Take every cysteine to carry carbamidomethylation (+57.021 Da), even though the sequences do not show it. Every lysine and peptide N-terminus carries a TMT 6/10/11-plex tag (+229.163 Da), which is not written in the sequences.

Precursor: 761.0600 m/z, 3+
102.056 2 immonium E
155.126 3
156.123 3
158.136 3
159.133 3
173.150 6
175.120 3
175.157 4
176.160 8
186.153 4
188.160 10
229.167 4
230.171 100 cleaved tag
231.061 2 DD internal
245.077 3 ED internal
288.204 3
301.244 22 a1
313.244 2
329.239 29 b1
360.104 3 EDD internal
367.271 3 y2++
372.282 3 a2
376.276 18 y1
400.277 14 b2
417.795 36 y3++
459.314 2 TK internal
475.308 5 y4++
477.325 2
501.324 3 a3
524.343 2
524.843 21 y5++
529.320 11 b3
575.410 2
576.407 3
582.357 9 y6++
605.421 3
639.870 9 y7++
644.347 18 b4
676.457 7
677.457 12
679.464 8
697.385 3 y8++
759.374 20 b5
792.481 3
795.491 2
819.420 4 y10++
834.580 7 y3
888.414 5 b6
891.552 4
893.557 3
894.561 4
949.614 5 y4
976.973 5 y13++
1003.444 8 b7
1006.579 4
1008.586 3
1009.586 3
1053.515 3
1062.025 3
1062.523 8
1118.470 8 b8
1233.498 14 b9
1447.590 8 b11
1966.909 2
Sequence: VAEDDEDDDVDTKK
ID confidence: very high, 99%
Mods: only the fixed ones; Elemental formula: C87[13C]12H160N19[15N]3O38; Calculated monoisotopic mass: 2280.1578 Da; Error: +0.2 ppm; Backbone bonds with an ion: 13 of 13; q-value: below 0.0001; Precursor neutral mass: 2280.158 Da

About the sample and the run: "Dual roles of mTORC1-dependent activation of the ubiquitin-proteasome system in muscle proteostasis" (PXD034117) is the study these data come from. The sample was taken from Mus musculus. Proteomics of mouse muscle with chronic mTORC1 stimulation through muscle-specific Tsc1 deletion, with or without PKB/Akt stimulation, compared with controls. The study tests how mTORC1 drives ubiquitin-proteasome system stimulation and muscle atrophy. Conditions of this sample: material: skeletal muscle. The proteins underwent trypsin digestion. The peptides were measured on Q Exactive HF.